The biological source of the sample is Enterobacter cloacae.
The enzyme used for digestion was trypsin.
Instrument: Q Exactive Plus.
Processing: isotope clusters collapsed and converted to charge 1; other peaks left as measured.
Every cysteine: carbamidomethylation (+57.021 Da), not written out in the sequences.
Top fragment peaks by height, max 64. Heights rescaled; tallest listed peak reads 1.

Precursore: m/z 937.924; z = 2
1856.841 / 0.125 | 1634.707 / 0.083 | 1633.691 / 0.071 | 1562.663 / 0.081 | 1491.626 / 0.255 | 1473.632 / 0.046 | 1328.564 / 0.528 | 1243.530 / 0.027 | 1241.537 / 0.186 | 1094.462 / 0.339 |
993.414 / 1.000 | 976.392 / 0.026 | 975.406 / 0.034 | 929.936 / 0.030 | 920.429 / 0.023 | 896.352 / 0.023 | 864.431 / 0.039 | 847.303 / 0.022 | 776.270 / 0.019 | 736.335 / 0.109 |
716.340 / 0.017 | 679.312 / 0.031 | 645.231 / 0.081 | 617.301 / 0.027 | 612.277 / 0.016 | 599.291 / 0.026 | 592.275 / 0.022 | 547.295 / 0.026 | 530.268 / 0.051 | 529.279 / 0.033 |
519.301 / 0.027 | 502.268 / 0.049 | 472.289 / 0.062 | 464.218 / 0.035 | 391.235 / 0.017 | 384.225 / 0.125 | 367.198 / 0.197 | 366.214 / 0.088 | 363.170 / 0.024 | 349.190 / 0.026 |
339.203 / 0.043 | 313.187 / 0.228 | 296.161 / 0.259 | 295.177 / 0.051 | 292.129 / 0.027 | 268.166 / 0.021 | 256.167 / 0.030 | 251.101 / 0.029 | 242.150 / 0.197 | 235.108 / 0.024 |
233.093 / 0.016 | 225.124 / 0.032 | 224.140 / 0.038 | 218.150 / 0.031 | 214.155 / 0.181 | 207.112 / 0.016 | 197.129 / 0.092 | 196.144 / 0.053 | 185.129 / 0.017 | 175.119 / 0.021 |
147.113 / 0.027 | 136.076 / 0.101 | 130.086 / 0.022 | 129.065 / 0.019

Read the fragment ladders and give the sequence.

Precursor: m/z 937.924; charge: 2+; neutral mass: 1873.833 Da.

y series, read from the C-terminus, starting from water plus a proton (19.018):
y1 147.113: +128.095 = K
y2 218.150: +71.037 = A
y3 349.190: +131.040 = M
y4 464.218: +115.028 = D
y5 592.275: +128.057 = Q
y6 679.312: +87.037 = S
y7 736.335: +57.023 = G
y9 993.414: +257.079 = perhaps C(+57.02) + P (order unknown)
y10 1094.462: +101.048 = T
y11 1241.537: +147.075 = F
y12 1328.564: +87.027 = S
y13 1491.626: +163.062 = Y
y14 1562.663: +71.037 = A
y15 1633.691: +71.028 = A
Remaining mass between the last y ion and MH+: 241.15 = perhaps L/I + Q (order unknown)

In the b series, reading runs from the N-terminus and begins at a proton (1.007):
b2 242.150: +241.143 = perhaps L/I + Q (order unknown)
b3 313.187: +71.037 = A
b4 384.225: +71.038 = A

Reading, N- to C-terminus: {241.143}AAYSFT{257.079}GSQDMAK (unresolved stretches are given as masses).

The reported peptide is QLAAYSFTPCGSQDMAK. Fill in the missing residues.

- QL: calculated 241.143, observed 241.143
- PC[+57.0215]: calculated 257.083, observed 257.079
The peptide's calculated mass is 1873.834 Da.

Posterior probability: 99%
Assigned peaks: 130.086 (y1-NH3), 136.076 (imm Y), 147.113 (y1), 185.129 (internal LA), 207.112 (internal AY-CO), 214.155 (a2), 218.150 (y2), 224.140 (b2-H2O), 225.124 (b2-NH3), 233.093 (internal YS-H2O), 235.108 (internal AY), 242.150 (b2), 251.101 (internal YS), 256.167 (internal LAA), 295.177 (b3-H2O), 296.161 (b3-NH3), 313.187 (b3), 349.190 (y3), 366.214 (b4-H2O), 367.198 (b4-NH3), 384.225 (b4), 464.218 (y4), 529.279 (b5-H2O), 592.275 (y5), 645.231 (internal PCGSQD), 679.312 (y6), 736.335 (y7), 864.431 (b8-H2O), 975.406 (y9-H2O), 976.392 (y9-NH3), 993.414 (y9), 1094.462 (y10), 1241.537 (y11), 1328.564 (y12), 1491.626 (y13), 1562.663 (y14), 1633.691 (y15), 1634.707 (y15+i)